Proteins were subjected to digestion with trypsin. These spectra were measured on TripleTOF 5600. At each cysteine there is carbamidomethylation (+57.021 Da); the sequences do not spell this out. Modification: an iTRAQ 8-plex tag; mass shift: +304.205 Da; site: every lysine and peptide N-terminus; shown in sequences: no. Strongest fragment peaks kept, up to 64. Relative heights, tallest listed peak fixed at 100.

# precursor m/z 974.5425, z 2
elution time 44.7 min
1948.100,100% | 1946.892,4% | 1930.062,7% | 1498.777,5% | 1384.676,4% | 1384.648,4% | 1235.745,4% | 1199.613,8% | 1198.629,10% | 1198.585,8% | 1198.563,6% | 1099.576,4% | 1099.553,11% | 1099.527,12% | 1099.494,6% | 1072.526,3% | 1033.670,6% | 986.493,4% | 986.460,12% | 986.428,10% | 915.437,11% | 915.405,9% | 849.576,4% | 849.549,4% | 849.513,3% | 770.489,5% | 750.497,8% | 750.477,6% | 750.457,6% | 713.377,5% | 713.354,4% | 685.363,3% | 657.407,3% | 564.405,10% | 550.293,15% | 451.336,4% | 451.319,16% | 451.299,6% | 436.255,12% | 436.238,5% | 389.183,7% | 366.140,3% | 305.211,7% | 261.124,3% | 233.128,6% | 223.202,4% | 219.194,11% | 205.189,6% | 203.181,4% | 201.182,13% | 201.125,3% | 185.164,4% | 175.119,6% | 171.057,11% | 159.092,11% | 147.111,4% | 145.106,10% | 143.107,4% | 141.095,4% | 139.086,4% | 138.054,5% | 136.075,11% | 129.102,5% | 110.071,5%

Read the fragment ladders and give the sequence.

Precursor m/z 974.5425 at 2+ works out to 1947.070 Da neutral mass.

The y series goes from the C-terminus, and its starting value is water plus a proton (19.018):
y1 451.319: +432.301 = K(+304.21)
y2 564.405: +113.086 = L/I
y3 750.477: +186.072 = W
y4 849.549: +99.072 = V
y6 1033.670: +184.121 = a mass that would fit A + L/I
y8 1235.745: +202.075 = a mass that would fit A + M, or D + S
Last y ion to whole peptide (MH+): 712.33 = an unread stretch

Starting from a proton (1.007), the b series reads from the N-terminus:
b1 436.255: +435.248 = M with the terminal +304.21
b2 550.293: +114.038 = N
b3 713.354: +163.061 = Y
b5 915.405: +202.051 = a mass that would fit D + S
b6 986.460: +71.055 = A
b7 1099.527: +113.067 = L/I
b9 1384.676: +285.149 = a mass that would fit E + R, or V + W
From the end of the b ladder to the whole peptide (MH+, less water): 545.39 = a mass that would fit K(+304.21) + L/I

Putting the steps together: MNY{202.051}ALVWLK. This is not a full sequence. L = Leu or Ile.

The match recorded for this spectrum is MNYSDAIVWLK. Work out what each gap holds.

Gap 202.051 -> SD (202.059)
The peptide's calculated mass is 1947.075 Da.

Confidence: firm
Fragment assignments: y1 +K at 451.32, y2 +L at 564.41, y3 +W at 750.48, y4 +V at 849.55, y6 +AI at 1033.67, y8 +SD at 1235.75, b1 +M at 436.26, b2 +N at 550.29, b3 +Y at 713.35, b5 +SD at 915.41, b6 +A at 986.46, b7 +I at 1099.53, b8 +V at 1198.63, b9 +W at 1384.68, a3 at 685.36, Imm-Y at 136.08, Imm-W at 159.09, intact tag at 305.21